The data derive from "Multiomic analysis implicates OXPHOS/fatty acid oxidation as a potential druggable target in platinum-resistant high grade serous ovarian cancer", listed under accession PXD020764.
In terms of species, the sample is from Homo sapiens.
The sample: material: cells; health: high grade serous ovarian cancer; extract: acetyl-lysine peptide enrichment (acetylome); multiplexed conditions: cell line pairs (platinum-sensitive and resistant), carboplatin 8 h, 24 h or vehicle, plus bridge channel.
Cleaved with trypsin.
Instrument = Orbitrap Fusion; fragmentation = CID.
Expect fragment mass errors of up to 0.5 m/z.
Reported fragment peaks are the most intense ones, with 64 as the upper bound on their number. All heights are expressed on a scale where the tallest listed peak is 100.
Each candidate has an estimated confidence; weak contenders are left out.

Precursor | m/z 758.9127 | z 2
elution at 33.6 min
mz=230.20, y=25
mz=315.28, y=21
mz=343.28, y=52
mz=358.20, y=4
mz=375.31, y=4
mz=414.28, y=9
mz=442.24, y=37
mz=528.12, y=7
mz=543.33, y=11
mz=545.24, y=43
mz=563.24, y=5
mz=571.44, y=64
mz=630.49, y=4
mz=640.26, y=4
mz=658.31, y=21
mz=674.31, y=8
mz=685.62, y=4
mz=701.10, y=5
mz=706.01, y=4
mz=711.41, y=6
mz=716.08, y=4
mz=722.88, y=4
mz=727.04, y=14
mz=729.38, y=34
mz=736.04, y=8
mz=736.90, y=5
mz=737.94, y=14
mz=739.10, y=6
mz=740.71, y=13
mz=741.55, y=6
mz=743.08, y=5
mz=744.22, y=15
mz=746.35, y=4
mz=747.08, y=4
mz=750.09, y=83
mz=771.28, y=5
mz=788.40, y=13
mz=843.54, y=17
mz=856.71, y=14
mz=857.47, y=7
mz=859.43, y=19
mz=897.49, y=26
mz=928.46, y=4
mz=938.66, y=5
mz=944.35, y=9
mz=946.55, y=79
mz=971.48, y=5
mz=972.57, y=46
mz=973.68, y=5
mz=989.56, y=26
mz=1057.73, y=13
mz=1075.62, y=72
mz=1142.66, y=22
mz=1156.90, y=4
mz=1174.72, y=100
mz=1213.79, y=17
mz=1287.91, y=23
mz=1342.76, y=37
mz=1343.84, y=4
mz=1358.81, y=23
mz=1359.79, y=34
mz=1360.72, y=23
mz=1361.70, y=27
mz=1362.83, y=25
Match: [TMT6plex]-LVESANEK[Acetyl]AER
Chance of being right: 99%
Mods: a TMT 6/10/11-plex tag on the N-terminus and acetylation on K8
Elemental formula: C61[13C]4H110N17[15N]O23
Monoisotopic mass: 1515.8096 Da
Matched intensity: 66%
Bond coverage: 10 of 10
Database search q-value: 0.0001
Source protein: Histone-lysine N-methyltransferase 2D (KMT2D, O14686)
Order not fixed by the main ion series: none
Peak annotations: y3 375.31 | y4 545.24 | y5 674.31 | y6 788.40 | y7 859.43 | y8 946.55 | y9 1075.62 | y10 1174.72 | b1 343.28 | b2 442.24 | b3 571.44 | b4 658.31 | b5 729.38 | b6 843.54 | b7 972.57 | b8 1142.66 | b9 1213.79 | b10 1342.76 | y3-17 358.20 | y8-18 928.46 | b5-18 711.41 | a1 315.28 | a2 414.28 | a3 543.33 | a4 630.49 | p-18(2+) 750.09 | b7 isotope 973.68 | b10 isotope 1343.84